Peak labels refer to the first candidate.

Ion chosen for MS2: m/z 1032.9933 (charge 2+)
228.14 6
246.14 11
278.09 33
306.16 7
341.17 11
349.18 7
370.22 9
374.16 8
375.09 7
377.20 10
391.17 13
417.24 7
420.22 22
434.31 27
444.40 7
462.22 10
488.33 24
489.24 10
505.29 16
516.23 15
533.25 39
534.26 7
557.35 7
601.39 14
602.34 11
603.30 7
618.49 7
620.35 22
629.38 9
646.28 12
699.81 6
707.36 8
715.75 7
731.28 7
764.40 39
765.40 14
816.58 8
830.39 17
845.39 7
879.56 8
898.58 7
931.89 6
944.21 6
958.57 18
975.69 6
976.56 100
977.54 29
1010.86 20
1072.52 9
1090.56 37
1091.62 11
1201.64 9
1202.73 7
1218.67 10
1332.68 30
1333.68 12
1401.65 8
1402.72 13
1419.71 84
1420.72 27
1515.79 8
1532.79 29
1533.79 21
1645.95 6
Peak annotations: 976.56 y9; 1419.71 y13; 533.25 b5; 764.40 y7; 1090.56 y10; 278.09 a3; 1332.68 y12; 977.54 y9 isotope; 1532.79 y14; 1420.72 y13 isotope; 434.31 y4; 620.35 y5; 420.22 b4; 1533.79 y14 isotope; 958.57 b9-NH3; 830.39 b8-NH3; 505.29 a5; 516.23 b5-NH3; 765.40 y7 isotope; 1402.72 y13-NH3; 646.28 b6; 1333.68 y12 isotope; 246.14 y2; 1091.62 y10 isotope; 1218.67 y11; 377.20 y3; 1072.52 b10-NH3 or y10-H2O; 1201.64 y11-NH3; 629.38 b6-NH3; 707.36 y6; 1401.65 y13-H2O; 1515.79 y14-NH3; 879.56 y8; 306.16 b3; 534.26 b5 isotope; 417.24 y4-NH3; 1202.73 y11-NH3 isotope; 618.49 a6; 228.14 y2-H2O; 975.69 b9; 1645.95 y15
What it could be:
1. AAYNLLSNQNPDGSWGMVK - 0.99
Modifications: none; Calculated mass: 2063.9735 Da; Precursor mass error: -0.7 ppm; Backbone bonds with an ion: 15 of 18; Organism: Ruminiclostridium cellulolyticum; Neutral mass: 2063.972 Da; Order not shown by the fragments: A1-Y3, V18-K19

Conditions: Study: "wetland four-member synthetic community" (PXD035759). The sample: organism: Ruminiclostridium cellulolyticum + Desulfovibrio vulgaris + Methanospirillum hungatei + Methanosaeta concilii; strain: H10 + Hildenborough + JF-1 + GP6; material: cells (quad-culture cell pellet); medium: modified VM medium with 10 g/L cellulose. The protease here was trypsin. Instrument = LTQ Orbitrap Elite; fragmentation = HCD. Fragment masses are of low resolution, good to about 0.5 m/z.